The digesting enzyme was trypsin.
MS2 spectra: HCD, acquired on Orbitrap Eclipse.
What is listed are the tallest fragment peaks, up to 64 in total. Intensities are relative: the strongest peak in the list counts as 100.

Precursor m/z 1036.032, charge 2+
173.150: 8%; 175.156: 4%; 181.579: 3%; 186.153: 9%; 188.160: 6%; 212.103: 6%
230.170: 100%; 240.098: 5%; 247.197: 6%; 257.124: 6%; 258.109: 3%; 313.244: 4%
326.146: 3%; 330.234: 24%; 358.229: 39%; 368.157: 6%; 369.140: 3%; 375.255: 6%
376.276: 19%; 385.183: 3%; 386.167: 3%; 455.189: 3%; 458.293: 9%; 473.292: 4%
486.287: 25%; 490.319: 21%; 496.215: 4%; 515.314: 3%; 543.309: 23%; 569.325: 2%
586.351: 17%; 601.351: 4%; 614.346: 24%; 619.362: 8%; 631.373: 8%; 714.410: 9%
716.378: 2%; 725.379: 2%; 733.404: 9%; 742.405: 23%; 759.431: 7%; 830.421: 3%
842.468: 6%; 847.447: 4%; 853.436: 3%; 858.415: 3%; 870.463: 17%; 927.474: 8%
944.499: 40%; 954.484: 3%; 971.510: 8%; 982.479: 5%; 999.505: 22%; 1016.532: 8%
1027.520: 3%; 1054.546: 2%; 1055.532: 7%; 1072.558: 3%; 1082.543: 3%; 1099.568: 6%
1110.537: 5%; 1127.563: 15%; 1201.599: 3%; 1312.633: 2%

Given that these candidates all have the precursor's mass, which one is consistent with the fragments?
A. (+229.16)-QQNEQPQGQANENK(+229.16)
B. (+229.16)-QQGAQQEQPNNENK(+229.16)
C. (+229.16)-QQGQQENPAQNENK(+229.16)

B fits best. Counting the matched b and y ions gives 8 for A, 16 for B and 7 for C.

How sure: 0.99
Assigned peaks: 212.103: int PN | 230.170: intact tag | 240.098: int QE-H2O | 257.124: int QQ | 258.109: int QE | 326.146: int PNN | 330.234: a1 | 358.229: b1 | 368.157: int QQE-H2O | 376.276: y1 | 385.183: int QGAQ | 386.167: int QQE | 455.189: int PNNE | 458.293: a2 | 473.292: y2-NH3 | 486.287: b2 | 490.319: y2 | 515.314: a3 | 543.309: b3 | 586.351: a4 | 601.351: y3-H2O | 614.346: b4 | 619.362: y3 | 714.410: a5 | 716.378: y4-NH3 | 725.379: b5-NH3 | 733.404: y4 | 742.405: b5 | 830.421: y5-NH3 | 842.468: a6 | 847.447: y5 | 853.436: b6-NH3 | 870.463: b6 | 927.474: y6-NH3 | 944.499: y6 | 971.510: a7 | 982.479: b7-NH3 | 999.505: b7 | 1027.520: parent-NH3 2+ | 1054.546: y7-H2O | 1055.532: y7-NH3 | 1072.558: y7 | 1099.568: a8 | 1110.537: b8-NH3 | 1127.563: b8 | 1201.599: y8 | 1312.633: y9-NH3